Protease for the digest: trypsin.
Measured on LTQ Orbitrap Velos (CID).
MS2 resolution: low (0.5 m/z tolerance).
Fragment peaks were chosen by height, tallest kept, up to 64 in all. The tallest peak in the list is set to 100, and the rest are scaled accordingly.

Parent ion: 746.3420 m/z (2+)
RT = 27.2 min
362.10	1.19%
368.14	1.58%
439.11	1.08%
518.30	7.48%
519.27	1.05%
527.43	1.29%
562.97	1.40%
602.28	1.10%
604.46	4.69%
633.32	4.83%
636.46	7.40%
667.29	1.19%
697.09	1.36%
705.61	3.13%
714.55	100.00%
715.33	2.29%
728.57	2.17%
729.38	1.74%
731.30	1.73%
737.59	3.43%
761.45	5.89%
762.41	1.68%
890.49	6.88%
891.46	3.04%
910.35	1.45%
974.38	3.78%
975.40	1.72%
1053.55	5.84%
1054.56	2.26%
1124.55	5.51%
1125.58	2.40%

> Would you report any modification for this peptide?
Yes, it has oxidation on M3.

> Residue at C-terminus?
R, arginine.

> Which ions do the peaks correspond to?
368.14 -> b3; 518.30 -> y4; 519.27 -> y4 iso1; 602.28 -> b5; 633.32 -> y5; 636.46 -> y10 2+; 731.30 -> b6; 737.59 -> prec-H2O 2+; 761.45 -> y6; 762.41 -> y6 iso1; 890.49 -> y7; 891.46 -> y7 iso1; 974.38 -> b8; 975.40 -> b8 iso1; 1053.55 -> y8; 1054.56 -> y8 iso1; 1124.55 -> y9; 1125.58 -> y9 iso1

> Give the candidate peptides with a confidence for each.
1) GYM[+15.9949]AYEKDTLER (99%)

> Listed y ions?
y4, y5, y6, y7, y8, y9 and y10.

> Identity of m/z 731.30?
m/z 731.30, ion b6, the first 6 residues (GYMAYE), charge 1+.

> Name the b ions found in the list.
b3, b5, b6 and b8.

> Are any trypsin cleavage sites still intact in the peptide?
The chain stayed uncut after K7, which makes 1.